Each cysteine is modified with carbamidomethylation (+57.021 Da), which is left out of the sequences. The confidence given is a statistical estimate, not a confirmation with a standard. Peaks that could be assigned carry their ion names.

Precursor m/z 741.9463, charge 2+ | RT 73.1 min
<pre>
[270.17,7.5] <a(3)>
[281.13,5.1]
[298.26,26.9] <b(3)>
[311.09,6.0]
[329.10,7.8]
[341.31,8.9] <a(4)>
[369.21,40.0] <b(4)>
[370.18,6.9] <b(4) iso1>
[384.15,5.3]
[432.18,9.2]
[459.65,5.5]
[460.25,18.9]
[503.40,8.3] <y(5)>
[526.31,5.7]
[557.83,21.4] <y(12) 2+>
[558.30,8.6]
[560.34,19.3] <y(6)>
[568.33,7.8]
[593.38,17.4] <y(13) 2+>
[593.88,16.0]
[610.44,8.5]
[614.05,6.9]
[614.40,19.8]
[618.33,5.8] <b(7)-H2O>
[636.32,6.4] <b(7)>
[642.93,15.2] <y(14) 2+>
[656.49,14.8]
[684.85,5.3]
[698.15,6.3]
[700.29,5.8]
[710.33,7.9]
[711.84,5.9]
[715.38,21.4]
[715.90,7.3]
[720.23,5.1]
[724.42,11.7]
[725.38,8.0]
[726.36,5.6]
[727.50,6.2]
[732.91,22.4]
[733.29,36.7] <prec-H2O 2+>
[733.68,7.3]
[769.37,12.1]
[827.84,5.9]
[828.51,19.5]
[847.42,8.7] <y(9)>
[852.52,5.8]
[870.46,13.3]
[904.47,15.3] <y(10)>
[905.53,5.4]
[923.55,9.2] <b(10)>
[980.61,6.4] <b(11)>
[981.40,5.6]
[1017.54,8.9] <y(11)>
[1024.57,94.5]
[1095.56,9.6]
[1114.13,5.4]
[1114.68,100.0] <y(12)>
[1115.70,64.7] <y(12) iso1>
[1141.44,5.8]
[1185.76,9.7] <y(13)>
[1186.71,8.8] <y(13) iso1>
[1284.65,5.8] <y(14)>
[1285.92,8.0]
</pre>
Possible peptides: {"VVVAPIGSTVGGTVVK": 0.99}
Modified residues: none
Matched intensity: 50%
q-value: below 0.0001
Protein: Uncharacterized protein (AB1Y20_019167, A0AB34JQK8)
Location: 51-66
Stretches of unproven order: S8-V10, G12-K16

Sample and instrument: Species sampled: Prymnesium parvum. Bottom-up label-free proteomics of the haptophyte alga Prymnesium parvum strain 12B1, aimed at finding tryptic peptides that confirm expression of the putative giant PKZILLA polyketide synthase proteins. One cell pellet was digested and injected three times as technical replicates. Sample conditions: strain: 12B1; material: lyophilized cell pellet; extract: tryptic peptides (urea/SDS lysate). Peptides were generated by digestion with trypsin. The spectra come from Orbitrap Fusion, and fragmentation was by CID. Low-resolution MS/MS; allow 0.5 m/z on fragment masses.